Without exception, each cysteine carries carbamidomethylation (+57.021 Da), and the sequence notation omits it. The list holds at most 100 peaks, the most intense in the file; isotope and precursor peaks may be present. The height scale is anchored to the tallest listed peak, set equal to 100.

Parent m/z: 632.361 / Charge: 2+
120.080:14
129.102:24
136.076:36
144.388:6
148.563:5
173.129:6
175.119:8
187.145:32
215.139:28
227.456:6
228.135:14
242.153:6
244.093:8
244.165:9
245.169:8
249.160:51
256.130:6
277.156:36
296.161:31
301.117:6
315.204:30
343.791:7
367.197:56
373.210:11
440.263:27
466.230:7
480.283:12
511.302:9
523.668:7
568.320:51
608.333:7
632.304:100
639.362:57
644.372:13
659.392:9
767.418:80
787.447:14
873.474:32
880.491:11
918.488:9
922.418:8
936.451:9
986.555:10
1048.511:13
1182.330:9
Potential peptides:
- QLAALQAGAPAPR (0.99)
Modifications: none
Elemental formula: C55H94N18O16
Calculated monoisotopic mass: 1262.7095 Da
Bonds covered: 8 of 12
Precursor neutral mass: 1262.707 Da
Order not shown by the fragments: Q1-L2, P10-P12
Annotated peaks:
y1 175.119
b2 242.153
b3-NH3 296.161
b4-NH3 367.197
y4 440.263
b5-NH3 480.283
y5 511.302
y6 568.320
b6-NH3 608.333
y7 639.362
y8 767.418
y9 880.491

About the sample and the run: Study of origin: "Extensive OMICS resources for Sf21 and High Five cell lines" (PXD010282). Species listed for the study: Spodoptera frugiperda and Trichoplusia ni. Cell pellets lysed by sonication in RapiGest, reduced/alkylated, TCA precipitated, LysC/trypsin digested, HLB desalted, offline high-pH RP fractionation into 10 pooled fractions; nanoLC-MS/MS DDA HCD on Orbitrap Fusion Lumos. Sample conditions: strain: High Five; material: cells; extract: tryptic peptides, high pH reversed-phase prefractionated; method: MaxQuant Andromeda peak list, HCD FTMS. Digestion protease: trypsin. Where isotope peaks gave a fragment's charge, it was converted to its singly charged m/z.